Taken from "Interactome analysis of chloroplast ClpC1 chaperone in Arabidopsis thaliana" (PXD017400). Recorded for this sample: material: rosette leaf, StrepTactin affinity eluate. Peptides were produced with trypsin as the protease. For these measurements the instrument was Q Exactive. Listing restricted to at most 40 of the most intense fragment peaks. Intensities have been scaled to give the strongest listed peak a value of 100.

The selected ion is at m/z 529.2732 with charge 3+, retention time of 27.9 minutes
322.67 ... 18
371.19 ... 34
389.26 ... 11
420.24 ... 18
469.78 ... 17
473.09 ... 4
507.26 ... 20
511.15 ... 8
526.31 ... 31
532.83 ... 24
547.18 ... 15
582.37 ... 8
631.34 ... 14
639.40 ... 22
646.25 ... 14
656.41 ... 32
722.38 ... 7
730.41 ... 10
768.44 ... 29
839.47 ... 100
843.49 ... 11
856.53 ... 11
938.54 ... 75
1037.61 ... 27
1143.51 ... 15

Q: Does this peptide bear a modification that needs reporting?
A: No modification to report.

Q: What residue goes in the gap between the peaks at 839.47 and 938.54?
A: The gap amounts to 99.07; the matching residue is valine (V) at residue mass 99.07.

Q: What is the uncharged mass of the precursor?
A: (m/z − 1.00728) × 3 = 1584.798 Da.

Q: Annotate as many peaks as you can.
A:
389.26 → y3+ +TLR
526.31 → y4+ +H
639.40 → y5+ +I
768.44 → y6+ +E
839.47 → y7+ +A
420.24 → y7++
938.54 → y8+ +V
469.78 → y8++
1037.61 → y9+ +V

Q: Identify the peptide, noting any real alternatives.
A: MSNSEVVAEIHTLR 0.99

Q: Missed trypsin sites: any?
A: None present.

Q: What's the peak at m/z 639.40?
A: m/z 639.40 is labelled y5+, which refers to the last 5 residues (IHTLR), charge 1+.

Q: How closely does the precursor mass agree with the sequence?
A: theoretical_mz=529.2716; error=+3.0 ppm.